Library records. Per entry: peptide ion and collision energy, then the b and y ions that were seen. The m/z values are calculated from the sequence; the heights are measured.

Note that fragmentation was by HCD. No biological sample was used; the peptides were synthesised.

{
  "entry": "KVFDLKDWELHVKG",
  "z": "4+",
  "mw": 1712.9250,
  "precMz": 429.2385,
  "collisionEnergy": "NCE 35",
  "mass_to_charge": [204.134, 220.634, 228.171, 277.176, 303.203, 371.201, 375.239, 408.896, 434.737, 440.262, 490.266, 492.251, 496.261, 553.346, 556.298, 603.350, 612.840, 670.354, 682.388, 743.888, 868.468, 983.495],
  "I": [100, 50, 36, 36, 59, 14, 9, 45, 18, 68, 50, 36, 9, 32, 45, 5, 9, 14, 36, 9, 14, 18],
  "annotation": ["y2", "y4++", "b2", "y5++", "y3", "y9+++", "b3", "y10+++", "y7++", "y4", "b4", "y8++", "y12+++", "y5", "y9++", "b5", "y10++", "y11++", "y6", "y12++", "y7", "y8"]
}

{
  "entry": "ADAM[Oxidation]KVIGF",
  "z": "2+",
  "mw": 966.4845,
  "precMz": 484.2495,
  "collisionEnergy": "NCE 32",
  "mass_to_charge": [166.086, 187.071, 223.108, 258.108, 336.192, 355.699, 391.217, 405.144, 533.239, 563.355, 632.307, 710.391, 745.391, 781.428, 802.413, 896.455],
  "I": [100, 43, 95, 18, 8, 3, 11, 20, 14, 25, 41, 13, 13, 10, 5, 3],
  "annotation": ["y1", "b2", "y2", "b3", "y3", "y6++", "y7++", "b4", "b5", "y5", "b6", "y6", "b7", "y7", "b8", "y8"]
}

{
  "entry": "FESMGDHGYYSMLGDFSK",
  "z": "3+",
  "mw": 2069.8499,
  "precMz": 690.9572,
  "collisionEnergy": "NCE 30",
  "mass_to_charge": [147.113, 234.145, 277.118, 364.150, 381.213, 496.240, 553.262, 666.346, 702.816, 788.840, 797.386, 854.361, 884.418, 897.877, 962.398, 1047.482, 1267.566],
  "I": [55, 38, 64, 10, 47, 20, 64, 44, 30, 17, 23, 21, 39, 100, 21, 28, 28],
  "annotation": ["y1", "y2", "b2", "b3", "y3", "y4", "y5", "y6", "y12++", "y14++", "y7", "y15++", "y8", "y16++", "y17++", "y9", "y11"]
}

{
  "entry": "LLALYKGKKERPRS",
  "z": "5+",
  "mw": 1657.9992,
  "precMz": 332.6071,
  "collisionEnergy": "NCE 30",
  "mass_to_charge": [106.050, 227.175, 258.156, 298.213, 319.858, 322.677, 359.204, 362.556, 386.725, 416.911, 450.772, 454.605, 478.284, 479.283, 515.305, 543.331, 624.862, 681.404],
  "I": [1, 6, 3, 4, 1, 2, 6, 7, 6, 30, 5, 19, 25, 100, 4, 88, 83, 4],
  "annotation": ["y1", "b2", "y4++", "b3", "y8+++", "y5++", "y3", "y9+++", "y6++", "y10+++", "y7++", "y11+++", "y12+++", "y8++", "y4", "y9++", "y10++", "y11++"]
}

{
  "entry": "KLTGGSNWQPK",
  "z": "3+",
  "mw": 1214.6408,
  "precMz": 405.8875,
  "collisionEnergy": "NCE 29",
  "mass_to_charge": [147.113, 242.186, 244.166, 279.655, 343.234, 372.224, 400.255, 422.719, 457.277, 544.309, 558.303, 658.352, 672.346, 844.431],
  "I": [15, 8, 100, 3, 7, 10, 10, 3, 20, 11, 27, 14, 12, 4],
  "annotation": ["y1", "b2", "y2", "y4++", "b3", "y3", "b4", "b8++", "b5", "b6", "y4", "b7", "y5", "b8"]
}

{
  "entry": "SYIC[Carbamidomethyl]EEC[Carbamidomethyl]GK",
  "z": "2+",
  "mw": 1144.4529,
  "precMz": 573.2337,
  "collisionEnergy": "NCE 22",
  "mass_to_charge": [147.113, 204.134, 251.103, 364.187, 391.644, 448.186, 493.208, 524.217, 529.718, 622.250, 653.260, 782.281, 895.365, 942.333],
  "I": [1, 5, 69, 19, 4, 79, 8, 4, 8, 20, 2, 100, 83, 2],
  "annotation": ["y1", "y2", "b2", "b3", "y6++", "y7++", "y4", "b4", "y8++", "y5", "b5", "y6", "y7", "b7"]
}

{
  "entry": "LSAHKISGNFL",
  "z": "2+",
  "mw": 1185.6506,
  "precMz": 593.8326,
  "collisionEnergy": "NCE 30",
  "mass_to_charge": [132.102, 201.123, 269.161, 279.170, 409.219, 454.751, 458.256, 493.775, 528.285, 537.291, 650.398, 737.430, 778.446, 794.452, 908.495, 915.505, 986.542, 1055.563, 1073.574],
  "I": [70, 41, 8, 73, 24, 43, 32, 46, 100, 84, 30, 16, 24, 11, 62, 19, 14, 14, 19],
  "annotation": ["y1", "b2", "b5++", "y2", "b4", "b9++", "y8++", "y9++", "b10++", "y10++", "b6", "b7", "y7", "b8", "b9", "y8", "y9", "b10", "y10"]
}

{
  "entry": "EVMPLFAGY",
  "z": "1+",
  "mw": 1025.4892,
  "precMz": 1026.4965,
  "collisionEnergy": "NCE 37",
  "mass_to_charge": [182.081, 229.118, 239.103, 310.140, 360.159, 457.212, 570.296, 667.345],
  "I": [30, 100, 54, 22, 17, 28, 4, 12],
  "annotation": ["y1", "b2", "y2", "y3", "b3", "b4", "b5", "y6"]
}

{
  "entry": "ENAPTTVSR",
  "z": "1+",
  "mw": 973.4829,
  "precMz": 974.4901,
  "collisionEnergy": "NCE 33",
  "mass_to_charge": [175.119, 262.151, 315.130, 462.267, 660.367, 713.346, 731.405, 845.448],
  "I": [63, 12, 17, 13, 31, 22, 19, 100],
  "annotation": ["y1", "y2", "b3", "y4", "y6", "b7", "y7", "y8"]
}

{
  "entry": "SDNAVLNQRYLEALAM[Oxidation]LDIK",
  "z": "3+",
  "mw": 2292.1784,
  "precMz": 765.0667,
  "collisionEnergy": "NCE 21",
  "mass_to_charge": [147.113, 203.066, 260.197, 317.109, 375.224, 388.146, 410.236, 445.754, 487.215, 488.308, 499.754, 510.276, 566.818, 581.286, 600.299, 635.343, 637.828, 702.349, 706.380, 714.342, 726.400, 737.868, 790.429, 794.410, 819.464, 829.928, 842.400, 847.451, 890.502, 903.446, 903.993, 953.527, 959.988, 989.046, 998.501, 1017.502, 1019.544, 1046.067, 1074.044, 1132.628, 1161.565, 1274.649, 1295.692, 1403.691, 1474.729],
  "I": [8, 6, 10, 12, 5, 35, 4, 4, 30, 5, 5, 2, 2, 14, 10, 12, 16, 25, 44, 2, 6, 38, 10, 15, 18, 7, 2, 44, 21, 4, 100, 50, 2, 15, 2, 6, 22, 9, 4, 4, 2, 2, 2, 2, 1],
  "annotation": ["y1", "b2", "y2", "b3", "y3", "b4", "y7++", "y8++", "b5", "y4", "b9++", "y9++", "y10++", "b10++", "b6", "y5", "b11++", "b12++", "y6", "b7", "y12++", "b13++", "y13++", "b14++", "y7", "b15++", "b8", "y14++", "y8", "b16++", "y15++", "y16++", "b17++", "y17++", "b9", "b18++", "y9", "y18++", "b19++", "y10", "b10", "b11", "y11", "b12", "b13"]
}

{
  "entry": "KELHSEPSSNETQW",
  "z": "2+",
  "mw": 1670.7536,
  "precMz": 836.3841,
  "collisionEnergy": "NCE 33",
  "mass_to_charge": [205.097, 258.145, 333.156, 371.229, 411.211, 434.203, 454.727, 508.288, 555.265, 595.320, 619.786, 670.310, 707.815, 724.362, 734.339, 821.415, 908.447, 948.406, 995.479, 1109.522, 1238.565, 1301.539, 1339.612, 1467.671],
  "I": [34, 8, 37, 22, 4, 8, 5, 78, 32, 26, 49, 31, 6, 100, 18, 6, 11, 17, 12, 19, 25, 2, 13, 2],
  "annotation": ["y1", "b2", "y2", "b3", "b7++", "y3", "b8++", "b4", "b10++", "b5", "b11++", "b12++", "y12++", "b6", "b13++", "b7", "b8", "y8", "b9", "b10", "b11", "y11", "b12", "b13"]
}